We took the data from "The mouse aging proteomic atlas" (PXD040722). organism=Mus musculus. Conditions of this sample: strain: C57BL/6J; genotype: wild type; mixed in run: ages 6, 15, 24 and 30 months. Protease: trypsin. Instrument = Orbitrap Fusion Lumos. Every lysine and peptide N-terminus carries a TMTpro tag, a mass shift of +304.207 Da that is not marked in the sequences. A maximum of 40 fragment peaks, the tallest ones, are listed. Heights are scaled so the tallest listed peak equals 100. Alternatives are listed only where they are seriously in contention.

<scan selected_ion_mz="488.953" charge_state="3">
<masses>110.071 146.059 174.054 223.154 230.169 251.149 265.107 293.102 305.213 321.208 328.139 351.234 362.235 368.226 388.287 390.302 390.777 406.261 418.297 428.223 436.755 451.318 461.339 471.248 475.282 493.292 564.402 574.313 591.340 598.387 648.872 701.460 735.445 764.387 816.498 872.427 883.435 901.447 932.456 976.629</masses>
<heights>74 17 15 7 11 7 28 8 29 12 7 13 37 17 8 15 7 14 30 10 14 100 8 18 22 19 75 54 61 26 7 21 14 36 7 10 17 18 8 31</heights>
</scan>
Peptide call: ASWDHLK [0.90]
Modifications: only the fixed ones
Calculated mass: 1463.8382 Da
Explained intensity: 41%
Backbone bonds with an ion: 3 of 6
From protein: FH1/FH2 domain-containing protein 3 (Fhod3, Q76LL6)
Observed mass: 1463.837 Da
Order not shown by the fragments: A1-D4
Annotation: 110.07: imm(H); 305.21: cleaved tag; 351.23: y3 2+; 451.32: y1; 564.40: y2; 701.46: y3; 764.39: b4; 883.44: b5-H2O; 901.45: b5